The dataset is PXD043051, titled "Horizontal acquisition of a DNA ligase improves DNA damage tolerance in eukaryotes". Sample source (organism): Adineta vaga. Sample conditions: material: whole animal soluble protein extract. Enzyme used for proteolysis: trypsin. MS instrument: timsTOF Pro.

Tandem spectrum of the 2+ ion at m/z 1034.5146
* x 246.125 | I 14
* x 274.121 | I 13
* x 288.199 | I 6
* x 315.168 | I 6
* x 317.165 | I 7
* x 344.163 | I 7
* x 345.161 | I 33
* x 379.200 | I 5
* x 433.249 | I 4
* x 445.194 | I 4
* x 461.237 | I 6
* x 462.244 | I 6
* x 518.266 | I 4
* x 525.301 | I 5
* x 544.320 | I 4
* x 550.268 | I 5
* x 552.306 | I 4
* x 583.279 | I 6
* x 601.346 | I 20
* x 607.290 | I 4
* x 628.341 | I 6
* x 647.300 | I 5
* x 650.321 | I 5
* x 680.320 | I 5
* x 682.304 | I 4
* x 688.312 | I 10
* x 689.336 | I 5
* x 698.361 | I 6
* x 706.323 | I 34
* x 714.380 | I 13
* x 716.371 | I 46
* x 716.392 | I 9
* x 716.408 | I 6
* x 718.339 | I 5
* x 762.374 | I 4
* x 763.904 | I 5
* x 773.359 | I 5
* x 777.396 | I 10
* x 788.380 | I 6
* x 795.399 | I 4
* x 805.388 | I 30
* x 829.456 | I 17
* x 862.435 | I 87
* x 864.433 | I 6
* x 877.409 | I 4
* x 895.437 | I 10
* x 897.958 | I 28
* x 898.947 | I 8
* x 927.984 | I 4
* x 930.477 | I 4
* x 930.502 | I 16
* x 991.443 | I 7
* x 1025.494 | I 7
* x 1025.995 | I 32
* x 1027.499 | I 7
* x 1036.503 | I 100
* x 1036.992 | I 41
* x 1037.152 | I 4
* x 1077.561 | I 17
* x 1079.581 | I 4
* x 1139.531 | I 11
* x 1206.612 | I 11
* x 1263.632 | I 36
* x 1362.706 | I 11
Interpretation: C(cam)LAPTYVGEFTLN(deam)GQQLR
Confidence in the match: firm
Mods: carbamidomethylation on C1 and deamidation on N13 | Chemical formula: C91H142N24O29S | Backbone bonds with an ion: 12 of 17 | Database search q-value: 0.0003
Explained peaks: 862.435 (y15++), 716.371 (y6), 1263.632 (y11), 706.323 (b6), 345.161 (b3), 1025.995 (precursor-NH3++), 805.388 (b7), 897.958 (y16++), 601.346 (y5), 829.456 (y7), 1077.561 (y9), 930.502 (y8), 246.125 (a2), 274.121 (b2), 1362.706 (y12), 1206.612 (y10), 688.312 (b6-H2O), 777.396 (a7), 1025.494 (precursor-H2O++), 991.443 (b9), 317.165 (a3), 461.237 (PTYV internal), 288.199 (y2), 647.300 (PTYVGE internal), 544.320 (y4)